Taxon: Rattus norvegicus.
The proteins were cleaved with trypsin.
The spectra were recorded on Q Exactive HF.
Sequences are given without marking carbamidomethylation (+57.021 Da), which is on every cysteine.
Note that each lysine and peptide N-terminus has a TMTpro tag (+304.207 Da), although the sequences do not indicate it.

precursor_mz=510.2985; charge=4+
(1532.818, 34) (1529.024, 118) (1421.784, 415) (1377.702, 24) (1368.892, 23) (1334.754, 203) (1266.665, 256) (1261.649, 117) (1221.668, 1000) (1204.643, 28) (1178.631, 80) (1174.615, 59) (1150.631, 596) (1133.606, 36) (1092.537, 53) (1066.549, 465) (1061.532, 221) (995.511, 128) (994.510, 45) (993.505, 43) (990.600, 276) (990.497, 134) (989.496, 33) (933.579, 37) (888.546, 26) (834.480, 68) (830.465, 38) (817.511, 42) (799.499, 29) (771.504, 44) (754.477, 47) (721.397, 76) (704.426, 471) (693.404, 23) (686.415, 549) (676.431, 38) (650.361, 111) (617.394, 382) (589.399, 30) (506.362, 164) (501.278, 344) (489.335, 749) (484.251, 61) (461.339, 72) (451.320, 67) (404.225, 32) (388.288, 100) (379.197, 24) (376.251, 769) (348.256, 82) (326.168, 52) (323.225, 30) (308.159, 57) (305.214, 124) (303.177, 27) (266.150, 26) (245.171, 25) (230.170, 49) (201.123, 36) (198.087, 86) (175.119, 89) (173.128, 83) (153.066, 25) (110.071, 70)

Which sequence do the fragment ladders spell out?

The precursor ion (m/z 510.2985, charge 4+) has a neutral mass of 2037.165 Da.

y ions: C-terminus first, starting mass water plus a proton (19.018):
y1 175.119: +156.101 = R
y2 303.177: +128.058 = Q
y3 404.225: +101.048 = T
y4 501.278: +97.053 = P
y5 933.579: +432.301 = K(+304.21)
y6 990.600: +57.021 = G
y7 1150.631: +160.031 = C(+57.02)
y8 1221.668: +71.037 = A
y9 1334.754: +113.086 = L/I
y10 1421.784: +87.030 = S
Between the last y ion and the whole peptide (MH+): 616.39 = unidentified residues

b ions read from the N-terminal end; the starting point is a proton (1.007):
b1 376.251: +375.244 = A with the terminal +304.21
b2 489.335: +113.084 = L/I
b3 617.394: +128.059 = Q
b4 704.426: +87.032 = S
b5 817.511: +113.085 = L/I
b6 888.546: +71.035 = A

Peptide match ALQSLACGKPTQR; calc. mass 2037.165 Da. Telling L from I takes more than these masses.

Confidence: 99%
Assigned peaks:
173.128  internal SL-CO
175.119  y_1
201.123  internal SL
303.177  y_2
305.214  intact tag
348.256  a_1
376.251  b_1
404.225  y_3
461.339  a_2
484.251  y_4-NH3
489.335  b_2
501.278  y_4
589.399  a_3
617.394  b_3
650.361  internal CGK
676.431  a_4
686.415  b_4-H2O
704.426  b_4
721.397  internal ACGK
799.499  b_5-H2O
817.511  b_5
888.546  b_6
933.579  y_5
990.600  y_6
1133.606  y_7-NH3
1150.631  y_7
1204.643  y_8-NH3
1221.668  y_8
1334.754  y_9
1421.784  y_10
1532.818  y_11-NH3